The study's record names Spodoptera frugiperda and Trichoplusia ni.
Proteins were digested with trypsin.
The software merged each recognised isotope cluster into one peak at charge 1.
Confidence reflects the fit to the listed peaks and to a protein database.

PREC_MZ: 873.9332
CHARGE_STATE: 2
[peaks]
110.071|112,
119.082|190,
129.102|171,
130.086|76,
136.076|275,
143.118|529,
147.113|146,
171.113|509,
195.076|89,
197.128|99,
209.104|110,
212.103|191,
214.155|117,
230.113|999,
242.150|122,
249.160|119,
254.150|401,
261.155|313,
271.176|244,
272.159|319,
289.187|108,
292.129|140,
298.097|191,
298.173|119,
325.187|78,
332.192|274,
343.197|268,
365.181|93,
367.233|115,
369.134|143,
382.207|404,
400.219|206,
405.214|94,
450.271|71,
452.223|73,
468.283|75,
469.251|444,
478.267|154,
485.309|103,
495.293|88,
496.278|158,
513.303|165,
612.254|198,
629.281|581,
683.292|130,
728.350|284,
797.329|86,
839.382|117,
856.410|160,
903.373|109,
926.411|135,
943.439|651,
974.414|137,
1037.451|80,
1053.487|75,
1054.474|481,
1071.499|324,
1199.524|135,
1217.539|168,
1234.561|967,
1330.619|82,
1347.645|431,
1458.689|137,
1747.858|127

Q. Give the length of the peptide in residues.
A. The peptide is 15 residues long.

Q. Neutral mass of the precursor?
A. Applying (m/z − 1.00728) × 2 yields 1745.852 Da.

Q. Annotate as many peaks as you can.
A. [(230.113, "internal TQ"), (1234.561, "y10"), (943.439, "y8"), (629.281, "y5"), (143.118, "a2"), (171.113, "b2"), (1054.474, "y9-NH3"), (469.251, "y4"), (1347.645, "y11"), (382.207, "b4-H2O"), (254.150, "b3-H2O"), (1071.499, "y9"), (272.159, "b3"), (261.155, "y2"), (728.350, "y6"), (136.076, "Imm-Y"), (332.192, "y3"), (343.197, "internal LTQ"), (400.219, "b4"), (612.254, "y5-NH3"), (298.097, "internal C[Carbamidomethyl]H"), (212.103, "internal TQ-H2O"), (129.102, "y1-H2O"), (1217.539, "y10-NH3"), (513.303, "b5"), (856.410, "y7"), (496.278, "b5-NH3"), (147.113, "y1"), (369.134, "internal C[Carbamidomethyl]HA"), (292.129, "internal YQ"), (1458.689, "y12-NH3"), (926.411, "y8-NH3"), (242.150, "internal QL"), (214.155, "internal QL-CO"), (839.382, "y7-NH3"), (110.071, "Imm-H"), (209.104, "internal HA"), (485.309, "a5"), (405.214, "internal QLY"), (495.293, "b5-H2O"), (1330.619, "y11-NH3"), (325.187, "internal LTQ-H2O"), (130.086, "y1-NH3"), (1053.487, "y9-H2O"), (452.223, "y4-NH3")]

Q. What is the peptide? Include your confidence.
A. GLTQLYQSQVC[Carbamidomethyl]HANK
Conf.: very strong

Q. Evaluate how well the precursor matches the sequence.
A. The error is 0.0 ppm relative to the theoretical m/z of 873.9332.

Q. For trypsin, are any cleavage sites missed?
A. The peptide contains none.

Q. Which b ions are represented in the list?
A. b2, b3, b4 and b5.